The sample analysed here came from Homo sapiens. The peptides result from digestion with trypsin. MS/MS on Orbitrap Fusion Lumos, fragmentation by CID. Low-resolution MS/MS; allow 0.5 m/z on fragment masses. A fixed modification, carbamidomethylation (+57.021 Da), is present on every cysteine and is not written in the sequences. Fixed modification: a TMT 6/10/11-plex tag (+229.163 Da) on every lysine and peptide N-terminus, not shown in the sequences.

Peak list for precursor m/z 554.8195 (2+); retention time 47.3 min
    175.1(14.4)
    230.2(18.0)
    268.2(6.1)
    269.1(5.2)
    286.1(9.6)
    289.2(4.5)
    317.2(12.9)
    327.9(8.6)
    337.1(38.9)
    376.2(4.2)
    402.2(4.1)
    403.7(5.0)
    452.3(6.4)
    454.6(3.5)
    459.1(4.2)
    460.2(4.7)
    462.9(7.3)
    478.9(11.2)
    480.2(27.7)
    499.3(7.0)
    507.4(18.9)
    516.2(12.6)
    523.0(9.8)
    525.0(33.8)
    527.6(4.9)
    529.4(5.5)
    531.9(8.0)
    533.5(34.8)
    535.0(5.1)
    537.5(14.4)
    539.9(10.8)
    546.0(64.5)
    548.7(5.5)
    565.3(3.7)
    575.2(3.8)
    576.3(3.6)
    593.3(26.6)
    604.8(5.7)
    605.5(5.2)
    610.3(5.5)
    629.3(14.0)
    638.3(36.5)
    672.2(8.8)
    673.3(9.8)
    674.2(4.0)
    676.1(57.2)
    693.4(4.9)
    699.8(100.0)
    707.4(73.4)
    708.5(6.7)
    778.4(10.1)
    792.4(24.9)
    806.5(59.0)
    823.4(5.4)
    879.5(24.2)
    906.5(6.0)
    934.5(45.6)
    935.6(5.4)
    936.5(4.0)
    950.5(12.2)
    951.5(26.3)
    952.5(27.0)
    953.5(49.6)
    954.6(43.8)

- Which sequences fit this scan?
  1. SYLNVQR - confident

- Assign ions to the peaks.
  y1: 175.1
y2-NH3: 286.1
a1: 289.2
b1: 317.2
y3: 402.2
a2: 452.3
b2: 480.2
y4-NH3: 499.3
y4: 516.2
precursor-H2O++: 546.0
a3: 565.3
b3-H2O: 575.2
b3: 593.3
y5: 629.3
b4: 707.4
b4 M+1: 708.5
a5: 778.4
y6: 792.4
b5: 806.5
a6: 906.5
b6: 934.5
b6 M+1: 935.6

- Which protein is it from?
  Alpha-1-acid glycoprotein 2 (ORM2, P19652), residues 95 to 101.

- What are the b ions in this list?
  b1, b2, b3, b4, b5 and b6.